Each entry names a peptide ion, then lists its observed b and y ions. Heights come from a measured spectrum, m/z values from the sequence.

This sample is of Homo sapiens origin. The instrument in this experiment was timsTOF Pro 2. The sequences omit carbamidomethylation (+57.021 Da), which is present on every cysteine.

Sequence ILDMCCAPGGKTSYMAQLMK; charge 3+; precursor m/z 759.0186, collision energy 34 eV
227.175	53	b2
278.153	8	y2
342.202	100	b3
391.237	17	y3
519.296	20	y4
590.333	56	y5
629.320	43	y11++
633.273	18	b5
657.831	45	y12++
706.357	26	y13++
721.374	18	y6
741.876	45	y14++
821.891	36	y15++
864.341	9	b7
878.880	33	b16++
884.437	24	y7
901.906	33	y16++
967.427	22	y17++
971.469	34	y8
1024.940	64	y18++
1072.517	10	y9
1075.437	18	b10
1081.482	79	y19++
1200.612	33	y10
1257.633	29	y11
1411.707	38	y13
1482.744	22	y14

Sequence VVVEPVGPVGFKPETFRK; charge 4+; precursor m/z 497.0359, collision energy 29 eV
427.255	50	b4
524.308	27	b5
551.330	57	y4
555.309	54	y9++
653.382	24	b13++
680.373	11	y5
680.398	24	b7
681.880	100	y12++
777.425	89	y6
905.520	54	y7
1109.610	22	y9

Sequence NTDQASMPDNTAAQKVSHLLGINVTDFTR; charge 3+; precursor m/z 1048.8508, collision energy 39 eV
331.125	25	b3
423.235	12	y3
459.183	12	b4
530.221	45	b5
617.253	58	b6
748.293	100	b7
914.507	33	y16++
960.373	13	b9
1005.471	29	b19++
1022.527	27	y9
1062.013	17	b20++
1093.090	72	y20++
1135.611	12	y10
1147.066	40	b22++
1199.130	63	y22++
1246.500	36	b12
1248.695	39	y11
1264.650	60	y23++
1308.166	28	y24++
1343.684	37	y25++
1385.754	30	y12
1445.596	29	b14
1465.227	48	y27++

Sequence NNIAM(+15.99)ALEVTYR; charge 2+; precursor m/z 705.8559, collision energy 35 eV
229.093	37	b2
342.177	84	b3
413.214	47	b4
439.230	100	y3
538.298	53	y4
560.250	82	b5
631.287	93	b6
667.341	70	y5
780.425	37	y6
851.462	61	y7
998.498	37	y8
1069.535	63	y9
1182.619	18	y10

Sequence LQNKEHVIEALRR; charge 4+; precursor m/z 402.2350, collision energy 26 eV
331.220	41	y2
379.238	9	y6++
428.772	63	y7++
444.304	48	y3
497.301	100	y8++
515.341	64	y4
561.823	37	y9++
625.870	59	y10++
644.384	51	y5
757.468	22	y6
993.595	27	y8

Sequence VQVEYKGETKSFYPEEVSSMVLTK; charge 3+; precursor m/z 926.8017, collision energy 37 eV
228.134	15	b2
248.160	100	y2
327.203	38	b3
361.245	13	y3
581.809	11	b10++
610.316	92	y11++
619.309	69	b5
691.847	24	y12++
780.391	26	b13++
828.917	21	b14++
864.486	61	y8
923.469	50	y16++
933.468	21	b8
993.529	10	y9
1007.494	21	b17++
1016.501	36	y18++
1034.515	40	b9
1080.548	36	y19++
1122.571	23	y10
1162.080	11	y20++
1162.610	47	b10
1209.580	22	b21++
1219.624	55	y11
1276.135	22	y22++
1396.711	10	b12
1559.774	10	b13

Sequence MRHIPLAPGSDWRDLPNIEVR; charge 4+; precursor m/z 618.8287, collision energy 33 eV
274.187	56	y2
288.149	24	b2
318.176	31	b5++
410.237	11	b7++
425.208	66	b3
516.314	52	y4
538.292	44	b4
630.357	11	y5
649.354	79	y10++
727.410	45	y6
748.429	30	b6
750.384	28	y12++
778.894	26	y13++
819.466	11	b7
827.421	100	y14++
840.494	33	y7
955.521	43	y8
968.008	26	y17++

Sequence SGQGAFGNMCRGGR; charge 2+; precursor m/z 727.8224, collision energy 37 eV
273.119	58	b3
289.162	77	y3
401.178	19	b5
605.294	77	y5
719.311	100	b8
736.334	21	y6
1054.467	51	y9
1166.483	66	b11

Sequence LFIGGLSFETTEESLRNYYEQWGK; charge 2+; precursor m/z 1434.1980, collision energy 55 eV
431.265	94	b4
488.287	100	b5
973.441	38	y7
1295.652	17	b12
1424.694	17	b13
1572.744	16	y12

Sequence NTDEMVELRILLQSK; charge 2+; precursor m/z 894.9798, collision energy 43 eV
331.125	30	b3
362.203	85	y3
460.167	100	b4
475.287	30	y4
588.372	14	y5
591.208	58	b5
701.456	15	y6
857.557	32	y7
970.641	46	y8
1088.504	12	b9
1099.683	42	y9
1198.752	51	y10
1201.588	12	b10
1314.672	12	b11
1427.756	15	b12
1458.835	30	y12
1555.815	14	b13
1573.862	12	y13
1674.909	27	y14

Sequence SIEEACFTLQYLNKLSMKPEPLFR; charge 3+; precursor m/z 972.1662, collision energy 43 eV
330.166	18	b3
443.761	73	y7++
459.209	98	b4
530.246	59	b5
532.324	86	y4
552.797	77	y9++
609.339	36	y10++
661.367	17	y5
673.387	91	y11++
690.276	50	b6
730.408	39	y12++
758.420	86	y6
786.950	56	y13++
868.482	61	y14++
886.515	83	y7
932.511	77	y15++
938.392	48	b8
989.053	52	y16++
1039.577	68	y17++
1051.476	89	b9
1104.587	20	y9
1113.111	61	y18++
1127.566	68	b19++
1179.535	58	b10
1192.087	100	b20++
1193.126	74	y19++
1217.671	15	y10
1228.645	33	y20++
1293.166	33	y21++
1342.598	83	b11
1357.688	47	y22++